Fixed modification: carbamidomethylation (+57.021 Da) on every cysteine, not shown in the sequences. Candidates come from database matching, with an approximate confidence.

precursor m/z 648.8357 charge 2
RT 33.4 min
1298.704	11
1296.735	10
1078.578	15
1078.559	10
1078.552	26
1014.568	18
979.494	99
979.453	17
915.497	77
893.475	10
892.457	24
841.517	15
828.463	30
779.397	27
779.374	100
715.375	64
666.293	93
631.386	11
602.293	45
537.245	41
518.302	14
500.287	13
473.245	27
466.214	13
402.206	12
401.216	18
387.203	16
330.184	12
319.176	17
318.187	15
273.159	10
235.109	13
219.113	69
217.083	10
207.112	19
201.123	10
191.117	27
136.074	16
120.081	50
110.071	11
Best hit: FAVSLLEAM[+15.9949]SGR
Confidence: near certain
Molecular formula: C56H93N15O18S
Calculated monoisotopic mass: 1295.6544 Da
Error: +1.9 ppm
Intensity explained: 75%
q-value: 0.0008
Protein match: Malate dehydrogenase (MDH2, A0A922LI71)
Residues: 259-270
Residues whose order the peaks leave open: F1-A2, S10-R12
Marked peaks:
319.176	y3
466.214	y4
537.245	y5
666.293	y6
779.374	y7
892.457	y8
979.494	y9
1078.559	y10
219.113	b2
318.187	b3
518.302	b5
631.386	b6
602.293	y6-64
715.375	y7-64
828.463	y8-64
915.497	y9-64
1014.568	y10-64
387.203	b4-18
500.287	b5-18
191.117	a2
201.123	internal-SL
120.081	immonium F

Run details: Source organism: Schistosoma haematobium. Recorded for this sample: strain: Egyptian strain. The peptides come from proteins digested with trypsin. Source instrument: TripleTOF 5600.